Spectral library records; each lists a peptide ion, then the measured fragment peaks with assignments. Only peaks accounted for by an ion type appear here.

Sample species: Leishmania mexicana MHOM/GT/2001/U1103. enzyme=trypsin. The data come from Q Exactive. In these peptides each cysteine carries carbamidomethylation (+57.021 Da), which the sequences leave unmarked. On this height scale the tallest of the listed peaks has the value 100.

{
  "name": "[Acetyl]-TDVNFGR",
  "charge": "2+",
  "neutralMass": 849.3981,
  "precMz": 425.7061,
  "MZ": [72.082,74.061,88.040,112.088,116.071,120.081,144.066,158.093,175.119,215.115,232.141,234.124,241.082,262.120,362.184,379.208,476.227,493.253,592.320,707.347],
  "rel_int": [100,98,55,8,31,23,27,11,33,3,14,16,39,6,6,28,21,87,28,24],
  "annotation": ["V immonium","T immonium","D immonium","R-NH3 immonium","a1","F immonium","b1","y1-NH3","y1","y2-NH3","y2","internal NF-CO","b2-H2O","internal NF","y3-NH3","y3","y4-NH3","y4","y5","y6"]
}
Certainty: high, 99%

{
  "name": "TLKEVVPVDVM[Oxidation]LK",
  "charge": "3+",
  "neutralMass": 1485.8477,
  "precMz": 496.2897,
  "MZ": [129.103,130.087,147.113,187.144,197.129,215.102,215.138,258.147,260.198,312.155,343.234,357.214,362.138,377.229,407.234,409.228,442.303,454.266,456.281,472.278,506.301,553.334,557.331,558.257,571.344,621.327,670.414,720.396,753.450,817.449],
  "rel_int": [100,4,17,56,27,9,9,8,17,44,33,30,30,14,26,46,35,15,27,59,26,15,57,5,95,90,43,45,71,53],
  "annotation": ["y1-H2O","y1-NH3","y1","a2","b2-H2O","internal VD","b2","internal KE","y2","internal PVD","b3","internal KEV","internal DVM[Oxidation]","y7-CH4SO^2+","y3","y7^2+","y4-CH4SO","b4-H2O","internal KEVV","b4","y4","b5-H2O","y5-CH4SO","internal PVDVM[Oxidation]","b5","y5","b6","y6","y7-CH4SO","y7"]
}
Certainty: high, 99%

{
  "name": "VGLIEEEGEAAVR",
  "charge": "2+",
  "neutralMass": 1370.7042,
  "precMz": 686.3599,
  "MZ": [102.055,129.102,143.118,157.097,158.092,171.113,175.119,215.139,243.133,270.181,345.226,416.263,602.327,731.367,860.411,971.440,989.453,1102.537],
  "rel_int": [18,98,10,10,10,14,52,15,14,56,5,16,40,32,56,19,100,31],
  "annotation": ["E immonium","a2","internal GL-CO","b2","y1-NH3","internal GL","y1","internal IE-CO","internal IE","b3","y3","y4","y6","y7","y8","y9-H2O","y9","y10"]
}
Certainty: high, 99%

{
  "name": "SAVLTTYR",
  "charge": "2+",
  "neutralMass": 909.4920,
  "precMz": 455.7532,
  "MZ": [72.082,86.097,131.082,136.076,143.118,158.092,159.076,171.113,175.119,185.165,213.160,237.123,258.145,265.119,318.180,321.156,338.183,422.204,439.230,540.278,636.342,653.362,752.432],
  "rel_int": [100,42,50,8,4,3,41,1,17,15,3,1,16,1,1,6,2,3,9,43,2,47,16],
  "annotation": ["V immonium","L/I immonium","a2","Y immonium","internal AV-CO","y1-NH3","b2","internal AV","y1","internal VL-CO","internal VL","internal TY-CO","b3","internal TY","y5-H2O^2+","y2-NH3","y2","y3-NH3","y3","y4","y5-NH3","y5","y6"]
}
Certainty: high, 99%